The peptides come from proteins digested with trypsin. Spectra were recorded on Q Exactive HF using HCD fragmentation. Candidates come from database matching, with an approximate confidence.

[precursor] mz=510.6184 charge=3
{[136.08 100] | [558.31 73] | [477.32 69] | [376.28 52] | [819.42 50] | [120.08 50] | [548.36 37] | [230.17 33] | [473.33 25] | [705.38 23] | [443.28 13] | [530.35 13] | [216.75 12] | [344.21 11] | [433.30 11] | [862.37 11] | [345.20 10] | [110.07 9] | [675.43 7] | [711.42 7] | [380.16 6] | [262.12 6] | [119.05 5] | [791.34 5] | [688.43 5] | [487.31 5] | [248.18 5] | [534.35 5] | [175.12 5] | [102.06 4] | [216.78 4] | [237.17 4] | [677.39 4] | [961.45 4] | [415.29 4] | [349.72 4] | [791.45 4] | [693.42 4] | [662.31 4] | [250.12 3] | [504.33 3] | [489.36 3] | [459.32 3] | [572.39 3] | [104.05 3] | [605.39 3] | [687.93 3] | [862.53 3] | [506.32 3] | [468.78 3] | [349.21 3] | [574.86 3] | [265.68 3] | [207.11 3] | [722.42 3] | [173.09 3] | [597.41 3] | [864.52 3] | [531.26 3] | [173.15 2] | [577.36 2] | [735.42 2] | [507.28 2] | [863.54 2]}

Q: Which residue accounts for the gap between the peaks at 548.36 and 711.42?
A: For a gap of 163.06, the match is tyrosine (Y), with residue mass 163.06.

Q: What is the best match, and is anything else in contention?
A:
1) [TMT6plex]-NVDFNYATK[TMT6plex] | firm

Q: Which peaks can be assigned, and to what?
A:
| m/z | ion |
|---|---|
| 120.08 | Imm-F |
| 136.08 | Imm-Y |
| 173.09 | AT internal |
| 230.17 | whole tag |
| 262.12 | FN internal |
| 265.68 | y3-H2O++ |
| 344.21 | b1+ |
| 376.28 | y1+ |
| 415.29 | a2+ |
| 443.28 | b2+ |
| 459.32 | y2-H2O+ |
| 477.32 | y2+ |
| 530.35 | y3-H2O+ |
| 548.36 | y3+ |
| 558.31 | b3+ |
| 693.42 | y4-H2O+ |
| 705.38 | b4+ |
| 711.42 | y4+ |
| 819.42 | b5+ |

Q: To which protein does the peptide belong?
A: Ataxin 2-like (Atxn2l, A0A0G2JYE0), residues 195 to 203; it is shared, with other genes numbering 1.

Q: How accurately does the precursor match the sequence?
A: The calculated m/z is 510.6170, so the error is +2.8 ppm.